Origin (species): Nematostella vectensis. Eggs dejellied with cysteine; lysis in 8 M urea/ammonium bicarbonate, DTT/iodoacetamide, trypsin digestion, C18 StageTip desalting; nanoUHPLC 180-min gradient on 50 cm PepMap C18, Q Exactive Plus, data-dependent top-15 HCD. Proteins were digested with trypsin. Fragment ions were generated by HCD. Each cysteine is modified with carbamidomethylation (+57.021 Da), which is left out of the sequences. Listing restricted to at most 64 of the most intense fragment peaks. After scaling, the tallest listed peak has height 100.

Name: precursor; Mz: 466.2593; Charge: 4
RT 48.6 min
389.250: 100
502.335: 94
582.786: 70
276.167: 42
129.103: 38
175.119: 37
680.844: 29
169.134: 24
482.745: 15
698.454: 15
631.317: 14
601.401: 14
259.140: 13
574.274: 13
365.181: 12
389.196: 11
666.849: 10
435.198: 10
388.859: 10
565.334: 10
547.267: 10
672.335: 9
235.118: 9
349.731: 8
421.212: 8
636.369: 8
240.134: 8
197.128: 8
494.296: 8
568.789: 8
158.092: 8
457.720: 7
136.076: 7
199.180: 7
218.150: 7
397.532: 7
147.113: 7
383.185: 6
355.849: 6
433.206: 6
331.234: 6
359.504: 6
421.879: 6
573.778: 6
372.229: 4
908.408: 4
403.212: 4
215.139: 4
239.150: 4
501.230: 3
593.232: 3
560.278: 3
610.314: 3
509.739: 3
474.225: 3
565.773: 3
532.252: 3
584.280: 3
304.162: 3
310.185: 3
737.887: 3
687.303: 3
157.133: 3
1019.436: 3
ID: KQDETKPHEAPVLLTR
Est. probability: 99%
Close rivals: nothing close
Mass error: +1.3 ppm; Explained intensity: 75%; Cleavages seen: 9 of 15; Protein match: Hypoxia up-regulated protein 1 (NEMVEDRAFT_v1g172038, A7SM46); Position in protein: 885-900; Organism: Nematostella vectensis
What each peak is:
y1	175.119
y2	276.167
y3	389.250
y4	502.335
y5	601.401
y6	698.454
y6^2+	349.731
b4	501.230
b8^2+	482.745
b9^2+	547.267
b9^3+	365.181
b10^2+	582.786
b10^3+	388.859
b11^2+	631.317
b11^3+	421.212
b12^2+	680.844
y1-NH3	158.092
y2-NH3	259.140
y3-NH3	372.229
b2-H2O	239.150
b2-NH3	240.134
b10-H2O^2+	573.778
b10-NH3^2+	574.274
b12-NH3^2+	672.335
PV-CO internal	169.134
PV internal	197.128
LT internal	215.139
PH internal	235.118
PHEA internal	435.198
PHEAP internal	532.252
b10^3+ isotope	389.196